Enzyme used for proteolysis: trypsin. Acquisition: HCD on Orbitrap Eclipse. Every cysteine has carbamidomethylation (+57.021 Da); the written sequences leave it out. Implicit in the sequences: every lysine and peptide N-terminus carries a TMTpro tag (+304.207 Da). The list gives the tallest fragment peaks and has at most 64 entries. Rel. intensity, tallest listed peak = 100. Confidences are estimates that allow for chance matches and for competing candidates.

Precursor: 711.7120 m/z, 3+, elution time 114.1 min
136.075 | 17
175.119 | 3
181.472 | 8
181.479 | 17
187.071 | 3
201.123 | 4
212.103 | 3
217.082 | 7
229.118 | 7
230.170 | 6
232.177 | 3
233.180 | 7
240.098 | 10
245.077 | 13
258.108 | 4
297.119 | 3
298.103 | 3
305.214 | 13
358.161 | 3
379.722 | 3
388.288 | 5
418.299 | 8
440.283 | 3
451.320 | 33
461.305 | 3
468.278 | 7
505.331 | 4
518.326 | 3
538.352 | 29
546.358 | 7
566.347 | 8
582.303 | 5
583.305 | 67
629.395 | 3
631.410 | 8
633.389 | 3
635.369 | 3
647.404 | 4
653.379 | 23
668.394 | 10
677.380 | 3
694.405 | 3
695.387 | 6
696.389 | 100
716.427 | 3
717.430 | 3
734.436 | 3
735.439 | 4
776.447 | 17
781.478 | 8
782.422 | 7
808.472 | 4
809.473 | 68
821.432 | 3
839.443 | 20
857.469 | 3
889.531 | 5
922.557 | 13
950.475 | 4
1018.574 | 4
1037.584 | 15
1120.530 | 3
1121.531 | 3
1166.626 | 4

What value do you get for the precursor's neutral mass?
2132.114 Da, from (m/z − 1.00728) × 3.

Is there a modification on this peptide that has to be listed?
No modifications to list.

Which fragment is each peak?
b3	696.39
b4	809.47
b2	583.31
y1	451.32
y2	538.35
y3	653.38
y5	839.44
immonium Y	136.08
b6	1037.58
internal DE	245.08
cleaved tag	305.21
b5	922.56
internal EQ-H2O	240.10
a3	668.39
a4	781.48
internal DE-CO	217.08
b1	468.28
internal DL	229.12
y4	782.42
y6-NH3	950.48
internal EQ	258.11
b7	1166.63
internal DL-CO	201.12
y5-H2O	821.43
internal GE	187.07
y3-H2O	635.37
internal LDE	358.16
a1	440.28

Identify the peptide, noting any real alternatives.
YDLILDEQGEDSK [99%]
Likely co-fragmented peptide: LQTELEQEYQDK, 3+, precursor 711.38. Ions: b2 546.36, y2 566.35, b3 647.40, y3 694.41, b4 776.45, y4 857.47, b5 889.53, b6 1018.57